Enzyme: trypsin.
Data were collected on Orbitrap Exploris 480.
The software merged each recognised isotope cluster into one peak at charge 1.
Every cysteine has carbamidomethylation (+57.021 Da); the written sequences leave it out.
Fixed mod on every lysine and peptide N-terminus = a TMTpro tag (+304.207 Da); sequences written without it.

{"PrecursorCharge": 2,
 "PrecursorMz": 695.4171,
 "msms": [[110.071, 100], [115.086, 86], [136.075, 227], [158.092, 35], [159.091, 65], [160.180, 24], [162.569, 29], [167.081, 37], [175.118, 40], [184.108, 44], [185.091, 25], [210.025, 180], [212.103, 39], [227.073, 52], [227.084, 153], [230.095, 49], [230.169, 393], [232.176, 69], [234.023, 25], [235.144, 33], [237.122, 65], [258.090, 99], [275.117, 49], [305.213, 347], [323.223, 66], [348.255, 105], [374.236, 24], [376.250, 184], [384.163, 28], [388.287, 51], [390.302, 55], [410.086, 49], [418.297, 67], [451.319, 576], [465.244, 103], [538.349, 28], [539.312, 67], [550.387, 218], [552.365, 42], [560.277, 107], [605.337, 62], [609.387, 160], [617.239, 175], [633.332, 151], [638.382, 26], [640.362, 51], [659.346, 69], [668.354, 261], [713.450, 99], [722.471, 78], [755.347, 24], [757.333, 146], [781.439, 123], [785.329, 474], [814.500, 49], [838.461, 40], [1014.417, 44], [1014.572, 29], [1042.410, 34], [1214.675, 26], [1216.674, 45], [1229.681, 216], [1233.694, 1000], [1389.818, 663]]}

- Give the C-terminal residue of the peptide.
  K, that is, lysine.

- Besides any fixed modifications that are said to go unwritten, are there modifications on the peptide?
  No reportable modification.

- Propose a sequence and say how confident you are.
  AYELGTK (confidence 98%)

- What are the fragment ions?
  136.075	Imm-Y
305.213	cleaved tag
348.255	a1
376.250	b1
451.319	y1
539.312	b2
552.365	y2
609.387	y3
640.362	a3
668.354	b3
722.471	y4
781.439	b4
838.461	b5
1014.572	y6
1389.818	prec

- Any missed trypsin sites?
  No missed cleavages.

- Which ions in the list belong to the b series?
  b1, b2, b3, b4 and b5.

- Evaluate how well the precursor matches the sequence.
  Calculated m/z: 695.4153; error: +2.6 ppm.